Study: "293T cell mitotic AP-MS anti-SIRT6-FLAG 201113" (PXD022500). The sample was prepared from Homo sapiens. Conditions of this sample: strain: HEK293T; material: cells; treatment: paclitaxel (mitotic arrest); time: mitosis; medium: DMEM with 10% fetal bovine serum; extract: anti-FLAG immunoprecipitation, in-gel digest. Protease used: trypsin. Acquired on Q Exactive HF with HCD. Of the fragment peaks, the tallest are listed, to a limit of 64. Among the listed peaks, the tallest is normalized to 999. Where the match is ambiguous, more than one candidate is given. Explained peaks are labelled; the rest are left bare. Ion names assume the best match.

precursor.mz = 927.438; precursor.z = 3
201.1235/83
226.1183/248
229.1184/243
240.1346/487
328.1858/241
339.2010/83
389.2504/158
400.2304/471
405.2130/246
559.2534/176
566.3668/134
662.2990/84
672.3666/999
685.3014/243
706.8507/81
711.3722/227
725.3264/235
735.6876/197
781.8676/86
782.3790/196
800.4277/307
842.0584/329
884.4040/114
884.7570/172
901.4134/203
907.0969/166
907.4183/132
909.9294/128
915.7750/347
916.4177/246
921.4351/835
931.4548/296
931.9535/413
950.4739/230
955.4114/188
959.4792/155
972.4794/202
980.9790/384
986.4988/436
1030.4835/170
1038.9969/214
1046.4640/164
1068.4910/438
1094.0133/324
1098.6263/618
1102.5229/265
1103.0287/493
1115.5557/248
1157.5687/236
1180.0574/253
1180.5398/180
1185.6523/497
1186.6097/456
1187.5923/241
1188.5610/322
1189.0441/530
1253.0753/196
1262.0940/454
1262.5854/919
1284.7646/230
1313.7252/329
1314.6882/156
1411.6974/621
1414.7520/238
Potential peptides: unassigned